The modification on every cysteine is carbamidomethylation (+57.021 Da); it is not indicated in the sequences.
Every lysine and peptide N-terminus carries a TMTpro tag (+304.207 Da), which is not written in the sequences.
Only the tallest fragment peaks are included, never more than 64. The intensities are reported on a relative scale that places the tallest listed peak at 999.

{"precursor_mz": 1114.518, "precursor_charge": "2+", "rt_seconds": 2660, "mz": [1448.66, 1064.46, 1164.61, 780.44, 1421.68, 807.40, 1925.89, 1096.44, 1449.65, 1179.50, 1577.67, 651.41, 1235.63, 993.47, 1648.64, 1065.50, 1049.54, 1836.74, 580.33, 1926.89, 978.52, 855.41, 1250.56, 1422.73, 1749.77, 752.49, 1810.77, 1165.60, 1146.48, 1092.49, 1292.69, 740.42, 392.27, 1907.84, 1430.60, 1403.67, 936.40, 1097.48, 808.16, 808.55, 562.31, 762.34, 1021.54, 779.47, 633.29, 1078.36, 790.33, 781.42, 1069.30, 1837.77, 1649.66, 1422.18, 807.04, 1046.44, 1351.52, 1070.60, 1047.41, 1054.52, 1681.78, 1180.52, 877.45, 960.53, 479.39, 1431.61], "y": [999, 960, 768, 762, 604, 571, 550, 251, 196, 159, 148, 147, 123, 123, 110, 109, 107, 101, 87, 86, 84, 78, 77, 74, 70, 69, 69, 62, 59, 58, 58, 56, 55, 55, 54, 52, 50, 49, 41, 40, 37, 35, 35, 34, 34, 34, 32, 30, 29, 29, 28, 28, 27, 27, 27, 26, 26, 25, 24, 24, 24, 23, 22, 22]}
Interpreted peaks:
y_13: 1448.66
y_9: 1064.46
b_9: 1164.61
b_5: 780.44
b_12: 1421.68
y_6: 807.40
b_16: 1925.89
y_13 13C: 1449.65
y_10: 1179.50
y_14: 1577.67
b_4: 651.41
b_10: 1235.63
y_8: 993.47
y_15: 1648.64
y_9 13C: 1065.50
b_8: 1049.54
y_17: 1836.74
b_3: 580.33
b_16 13C: 1926.89
b_7: 978.52
y_11: 1250.56
y_16: 1749.77
a_5: 752.49
b_15: 1810.77
b_9 13C: 1165.60
b_9-H2O: 1146.48
b_11: 1292.69
b_1: 392.27
b_16-H2O: 1907.84
y_13-H2O: 1430.60
b_12-H2O: 1403.67
y_7: 936.40
b_3-H2O: 562.31
b_5-H2O: 762.34
a_8: 1021.54
b_4-H2O: 633.29
y_6-NH3: 790.33
b_5 13C: 781.42
y_17 13C: 1837.77
y_15 13C: 1649.66
y_9-H2O: 1046.44
y_12: 1351.52
b_14: 1681.78
y_10 13C: 1180.52
b_6: 877.45
b_7-H2O: 960.53
b_2: 479.39
Top hit: SSTAEPTADAGEPYEDQR
Estimated confidence: 99%
Molecular formula: C86[13C]7H143N23[15N]2O38
Calculated mass: 2227.0201 Da
Matched intensity: 90%
Cleavages seen: 15 of 17
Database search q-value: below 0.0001
Stretches of unproven order: P13-Y14, Q17-R18

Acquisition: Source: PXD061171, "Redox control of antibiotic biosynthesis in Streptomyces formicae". Sample from Streptomyces formicae. Sample details: material: whole-cell biomass; medium: SFM agar; time: 5 days growth. Proteolytic enzyme: trypsin. Fragmentation was carried out by CID, with Orbitrap Eclipse as the instrument. Fragments were measured at unit resolution, so match them within 0.5 m/z.